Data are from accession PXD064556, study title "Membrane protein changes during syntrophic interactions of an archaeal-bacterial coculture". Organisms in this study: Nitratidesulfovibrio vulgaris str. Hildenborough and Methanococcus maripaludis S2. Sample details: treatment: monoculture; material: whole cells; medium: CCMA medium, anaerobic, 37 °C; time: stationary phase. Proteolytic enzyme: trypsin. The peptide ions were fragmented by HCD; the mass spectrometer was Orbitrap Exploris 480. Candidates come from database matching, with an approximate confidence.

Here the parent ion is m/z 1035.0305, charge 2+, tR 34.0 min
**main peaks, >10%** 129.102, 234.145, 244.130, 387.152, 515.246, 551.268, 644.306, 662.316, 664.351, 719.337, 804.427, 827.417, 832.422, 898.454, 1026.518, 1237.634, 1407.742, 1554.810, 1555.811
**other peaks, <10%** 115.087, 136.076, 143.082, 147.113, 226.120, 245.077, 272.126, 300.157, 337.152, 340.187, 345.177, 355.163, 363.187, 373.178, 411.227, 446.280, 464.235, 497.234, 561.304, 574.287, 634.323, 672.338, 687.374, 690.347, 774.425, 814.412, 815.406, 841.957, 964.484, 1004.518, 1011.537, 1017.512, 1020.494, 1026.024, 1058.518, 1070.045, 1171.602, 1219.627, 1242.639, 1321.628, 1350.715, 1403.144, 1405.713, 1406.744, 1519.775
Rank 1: AAEDKFGLPEIAYISTESK
Match probability: 0.99
Matched intensity: 88% | Bond coverage: 16 of 18 | Species: Methanococcus maripaludis | Measured neutral mass: 2068.046 Da
Peak labels:
115.087 → a2
129.102 → y1-H2O
136.076 → immonium Y
143.082 → b2
147.113 → y1
234.145 → y2
244.130 → a3
245.077 → int. ED
272.126 → b3
340.187 → int. LPE
345.177 → y3-H2O
363.187 → y3
387.152 → b4
411.227 → int. PEIA
446.280 → int. KFGL
464.235 → y4
497.234 → b5-H2O
515.246 → b5
551.268 → y5
574.287 → int. PEIAY
634.323 → a6
644.306 → b6-H2O
662.316 → b6
664.351 → y6
687.374 → int. PEIAYI
719.337 → b7
804.427 → a8
814.412 → b8-H2O
827.417 → y7
832.422 → b8
841.957 → y15 2+
898.454 → y8
1011.537 → y9
1026.024 → p-H2O 2+
1026.518 → p-NH3 2+
1058.518 → b10
1171.602 → b11
1219.627 → y11-H2O
1237.634 → y11
1242.639 → b12
1350.715 → y12
1405.713 → b13
1407.742 → y13
1554.810 → y14
1555.811 → y14 M+1